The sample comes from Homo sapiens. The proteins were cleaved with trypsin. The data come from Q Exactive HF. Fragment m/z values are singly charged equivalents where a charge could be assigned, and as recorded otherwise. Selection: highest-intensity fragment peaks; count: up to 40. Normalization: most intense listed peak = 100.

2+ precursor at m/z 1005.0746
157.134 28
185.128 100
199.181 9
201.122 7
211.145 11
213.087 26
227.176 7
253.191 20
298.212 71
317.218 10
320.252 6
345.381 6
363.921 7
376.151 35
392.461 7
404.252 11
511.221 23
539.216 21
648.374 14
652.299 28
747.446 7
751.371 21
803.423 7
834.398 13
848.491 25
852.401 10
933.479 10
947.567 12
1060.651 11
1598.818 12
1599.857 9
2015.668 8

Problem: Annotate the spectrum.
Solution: 317.218 y3 +GIK; 404.252 y4 +S; 648.374 y6 +ML; 747.446 y7 +V; 848.491 y8 +T; 947.567 y9 +V; 1060.651 y10 +L; 185.128 b2 +AL; 298.212 b3 +L; 157.134 a2; 199.181 internal LL-CO; 201.122 internal VT; 211.145 internal LP; 213.087 internal PD; 227.176 internal LL; 376.151 internal PDY; 539.216 internal PDYY; 652.299 internal PDYYL

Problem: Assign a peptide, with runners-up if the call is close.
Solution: ALLLPDYYLVTVMLSGIK (confident)

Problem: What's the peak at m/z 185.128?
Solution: That's b2 at m/z 185.128, in other words the first 2 residues (AL), charge 1+.

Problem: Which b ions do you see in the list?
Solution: b2 and b3.